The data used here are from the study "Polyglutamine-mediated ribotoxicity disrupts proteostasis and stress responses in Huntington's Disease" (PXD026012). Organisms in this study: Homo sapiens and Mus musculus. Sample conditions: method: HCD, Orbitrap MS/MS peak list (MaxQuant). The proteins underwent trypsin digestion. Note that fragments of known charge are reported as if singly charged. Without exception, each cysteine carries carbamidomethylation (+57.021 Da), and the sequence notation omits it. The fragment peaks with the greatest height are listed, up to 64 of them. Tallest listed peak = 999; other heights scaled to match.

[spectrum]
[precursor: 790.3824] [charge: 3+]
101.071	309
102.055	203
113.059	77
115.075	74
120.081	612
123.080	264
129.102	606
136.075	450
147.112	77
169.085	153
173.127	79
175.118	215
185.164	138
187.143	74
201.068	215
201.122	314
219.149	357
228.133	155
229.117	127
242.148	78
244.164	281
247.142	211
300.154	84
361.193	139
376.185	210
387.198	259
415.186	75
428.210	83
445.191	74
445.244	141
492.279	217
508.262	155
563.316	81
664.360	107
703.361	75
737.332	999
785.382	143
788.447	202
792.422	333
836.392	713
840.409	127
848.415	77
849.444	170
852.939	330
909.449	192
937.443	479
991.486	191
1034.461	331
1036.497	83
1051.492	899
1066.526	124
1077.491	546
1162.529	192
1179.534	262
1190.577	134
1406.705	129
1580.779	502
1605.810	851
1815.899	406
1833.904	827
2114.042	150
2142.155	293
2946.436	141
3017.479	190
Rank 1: no reliable match
Observed mass: 2368.125 Da